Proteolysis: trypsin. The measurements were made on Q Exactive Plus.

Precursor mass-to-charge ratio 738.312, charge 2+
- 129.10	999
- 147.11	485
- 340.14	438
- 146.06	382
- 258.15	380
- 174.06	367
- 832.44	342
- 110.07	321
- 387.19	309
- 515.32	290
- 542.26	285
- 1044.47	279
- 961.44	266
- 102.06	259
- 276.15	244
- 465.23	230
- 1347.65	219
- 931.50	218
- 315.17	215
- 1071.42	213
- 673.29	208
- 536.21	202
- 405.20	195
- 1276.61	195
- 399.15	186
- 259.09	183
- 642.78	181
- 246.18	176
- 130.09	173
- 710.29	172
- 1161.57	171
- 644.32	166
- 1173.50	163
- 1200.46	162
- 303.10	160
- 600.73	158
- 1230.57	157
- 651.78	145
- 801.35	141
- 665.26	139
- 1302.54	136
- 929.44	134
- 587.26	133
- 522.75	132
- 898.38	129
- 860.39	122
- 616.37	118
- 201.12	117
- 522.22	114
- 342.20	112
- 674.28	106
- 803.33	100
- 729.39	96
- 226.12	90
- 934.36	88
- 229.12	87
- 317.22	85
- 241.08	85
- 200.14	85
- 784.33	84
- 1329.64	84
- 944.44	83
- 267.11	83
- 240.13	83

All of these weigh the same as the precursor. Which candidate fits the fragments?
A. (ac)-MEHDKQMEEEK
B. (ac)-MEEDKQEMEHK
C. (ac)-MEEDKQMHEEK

(ac)-MEEDKQMHEEK, labeled C.

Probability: 0.99
Assigned peaks: E immonium (102.06), H immonium (110.07), y1-H2O (129.10), y1-NH3 (130.09), a1 (146.06), y1 (147.11), b1 (174.06), int. EE-H2O (241.08), y2-H2O (258.15), int. EE (259.09), int. HE (267.11), y2 (276.15), b2 (303.10), y3-H2O (387.19), y3 (405.20), y7++ (465.23), y8++ (522.75), b8++ (536.21), y4 (542.26), y9++ (587.26), b9++ (600.73), y10-H2O++ (642.78), y10++ (651.78), b10++ (665.26), y5 (673.29), y6-NH3 (784.33), y6 (801.35), b6 (803.33), y7 (929.44), b7 (934.36), y8 (1044.47), b8 (1071.42), y9 (1173.50), b9 (1200.46), y10 (1302.54)
Probable co-eluting peptide: KADTEVSETPTAVK (2+, m/z 738.38): b2 (200.14), y2 (246.18), b3 (315.17), y3 (317.22), y5 (515.32), b6 (644.32), y8 (832.44), y9 (931.50), b9 (961.44), y12 (1276.61), b13 (1329.64)